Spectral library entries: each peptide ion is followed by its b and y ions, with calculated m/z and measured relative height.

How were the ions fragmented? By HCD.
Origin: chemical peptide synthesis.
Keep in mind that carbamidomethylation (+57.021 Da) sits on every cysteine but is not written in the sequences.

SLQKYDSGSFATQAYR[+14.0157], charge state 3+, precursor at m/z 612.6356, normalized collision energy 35
```text
189.135:0.28 <y_1+>
201.123:0.17 <b_2+>
326.674:0.05 <y_5++>
329.182:0.08 <b_3+>
352.198:0.20 <y_2+>
423.235:0.57 <y_3+>
457.277:0.03 <b_4+>
551.294:0.53 <y_4+>
620.340:0.04 <b_5+>
652.341:1.00 <y_5+>
723.378:0.60 <y_6+>
735.367:0.08 <b_6+>
822.399:0.03 <b_7+>
870.447:0.17 <y_7+>
879.421:0.10 <b_8+>
957.479:0.03 <y_8+>
966.453:0.20 <b_9+>
1014.500:0.03 <y_9+>
1101.532:0.01 <y_10+>
1113.521:0.03 <b_10+>
1184.558:0.01 <b_11+>
1216.559:0.01 <y_11+>
1379.623:0.03 <y_12+>
```

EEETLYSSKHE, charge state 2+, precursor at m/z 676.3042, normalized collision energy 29
```text
259.092:0.52 <b_2+>
388.135:0.93 <b_3+>
482.740:0.24 <y_8++>
547.262:0.18 <y_9++>
964.473:1.00 <y_8+>
1093.516:0.27 <y_9+>
```

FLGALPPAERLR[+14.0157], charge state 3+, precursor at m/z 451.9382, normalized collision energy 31
```text
189.135:0.05 <y_1+>
261.160:0.05 <b_2+>
318.181:0.02 <b_3+>
378.230:0.05 <y_6++>
426.756:0.51 <y_7++>
458.320:0.01 <y_3+>
483.298:0.09 <y_8++>
518.817:0.05 <y_9++>
547.327:1.00 <y_10++>
603.870:0.13 <y_11++>
755.452:0.07 <y_6+>
852.505:0.08 <y_7+>
```

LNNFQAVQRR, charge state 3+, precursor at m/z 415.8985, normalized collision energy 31
```text
175.119:0.07 <y_1+>
228.134:0.08 <b_2+>
315.196:0.04 <y_5++>
379.225:0.09 <y_6++>
452.759:0.18 <y_7++>
509.781:0.61 <y_8++>
566.802:1.00 <y_9++>
757.443:0.01 <y_6+>
```

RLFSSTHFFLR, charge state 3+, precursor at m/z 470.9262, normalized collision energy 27
```text
175.119:0.12 <y_1+>
270.192:0.10 <b_2+>
288.203:0.06 <y_2+>
291.674:0.01 <y_4++>
360.203:0.54 <y_5++>
410.727:0.07 <y_6++>
415.219:0.41 <b_7++>
417.261:0.03 <b_3+>
435.271:0.45 <y_3+>
454.243:0.02 <y_7++>
488.754:0.17 <b_8++>
497.759:0.02 <y_8++>
504.293:0.05 <b_4+>
562.288:0.07 <b_9++>
571.293:0.02 <y_9++>
582.340:1.00 <y_4+>
591.325:0.13 <b_5+>
618.830:0.03 <b_10++>
627.835:0.03 <y_10++>
692.373:0.50 <b_6+>
719.399:0.15 <y_5+>
820.446:0.02 <y_6+>
829.432:0.05 <b_7+>
```

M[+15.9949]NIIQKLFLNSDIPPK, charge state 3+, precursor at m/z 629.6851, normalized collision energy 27
```text
147.113:0.11 <y_1+>
171.113:0.01 <y_3++>
244.166:0.19 <y_2+>
262.086:0.36 <b_2+>
341.218:1.00 <y_3+>
372.707:0.03 <b_6++>
375.170:0.57 <b_3+>
429.249:0.05 <b_7++>
442.248:0.04 <y_8++>
454.302:0.31 <y_4+>
488.254:0.11 <b_4+>
502.784:0.04 <b_8++>
515.782:0.04 <y_9++>
559.326:0.03 <b_9++>
569.329:0.05 <y_5+>
616.312:0.07 <b_5+>
636.372:0.15 <y_11++>
656.361:0.19 <y_6+>
700.401:0.12 <y_12++>
717.376:0.12 <b_12++>
744.407:0.08 <b_6+>
756.943:0.51 <y_13++>
770.404:0.34 <y_7+>
773.919:0.03 <b_13++>
813.485:0.24 <y_14++>
857.491:0.11 <b_7+>
870.506:0.09 <y_15++>
883.488:0.30 <y_8+>
1004.560:0.12 <b_8+>
1030.557:0.30 <y_9+>
1117.644:0.03 <b_9+>
1143.641:0.08 <y_10+>
1271.736:0.04 <y_11+>
```